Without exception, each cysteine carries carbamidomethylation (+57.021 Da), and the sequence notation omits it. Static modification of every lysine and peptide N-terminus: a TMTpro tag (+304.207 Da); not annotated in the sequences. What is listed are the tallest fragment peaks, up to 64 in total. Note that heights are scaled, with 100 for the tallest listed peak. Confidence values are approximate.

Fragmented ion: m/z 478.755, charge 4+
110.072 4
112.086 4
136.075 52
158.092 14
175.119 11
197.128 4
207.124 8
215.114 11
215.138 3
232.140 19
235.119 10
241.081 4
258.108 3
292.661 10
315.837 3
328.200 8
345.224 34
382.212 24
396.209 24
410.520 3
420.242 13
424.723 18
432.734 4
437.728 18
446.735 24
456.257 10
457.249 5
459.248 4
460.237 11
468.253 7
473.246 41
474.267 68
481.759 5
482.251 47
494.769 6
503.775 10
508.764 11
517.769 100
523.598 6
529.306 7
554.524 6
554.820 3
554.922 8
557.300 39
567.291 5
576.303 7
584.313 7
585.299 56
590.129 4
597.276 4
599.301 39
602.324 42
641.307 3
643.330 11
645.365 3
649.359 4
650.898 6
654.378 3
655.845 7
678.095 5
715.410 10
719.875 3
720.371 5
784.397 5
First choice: DHPHTAAYLQELGR (confidence 99%)
Mods: only the fixed ones | Molecular formula: C78[13C]7H131N23[15N]2O25 | Bond coverage: 12 of 13 | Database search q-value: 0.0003 | From protein: Putative peptidyl-tRNA hydrolase PTRHD1 (PTRHD1, Q6GMV3) | Protein positions: 64-77 | Neutral mass: 1910.991 Da | Order not shown by the fragments: P3-H4
Matched peaks:
110.072 4 imm H
112.086 4 imm R-NH3
136.075 52 imm Y
158.092 14 y1-NH3
175.119 11 y1
197.128 4 ?
207.124 8 HP-CO internal
215.114 11 y2-NH3
215.138 3 ?
232.140 19 y2
235.119 10 HP internal
241.081 4 ?
258.108 3 QE internal
292.661 10 y5-H2O(2+)
315.837 3 ?
328.200 8 y3-NH3
345.224 34 y3
382.212 24 ?
396.209 24 b4(2+)
410.520 3 ?
420.242 13 b1
424.723 18 ?
432.734 4 ?
437.728 18 b5-H2O(2+)
446.735 24 b5(2+)
456.257 10 y4-H2O
457.249 5 ?
459.248 4 ?
460.237 11 ?
468.253 7 ?
473.246 41 b6-H2O(2+)
474.267 68 y4
481.759 5 ?
482.251 47 b6(2+)
494.769 6 ?
503.775 10 ?
508.764 11 b7-H2O(2+)
517.769 100 b7(2+)
523.598 6 ?
529.306 7 a2
554.524 6 ?
554.820 3 ?
554.922 8 ?
557.300 39 b2
567.291 5 ?
576.303 7 ?
584.313 7 y5-H2O
585.299 56 y5-NH3
590.129 4 ?
597.276 4 ?
599.301 39 b8(2+)
602.324 42 y5
641.307 3 PHTAAY internal
643.330 11 ?
645.365 3 ?
649.359 4 ?
650.898 6 ?
654.378 3 ?
655.845 7 b9(2+)
678.095 5 ?
715.410 10 y6
719.875 3 b10(2+)
720.371 5 b10(2+) isotope
784.397 5 b11(2+)

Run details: Sampled organism(s): Homo sapiens. Sample conditions: run type: fraction series; material: spinal cord tissue; extract: high-pH reversed-phase peptide fraction; fraction: 62. Proteins were subjected to digestion with trypsin. Spectra from Orbitrap Astral, fragmentation method HCD.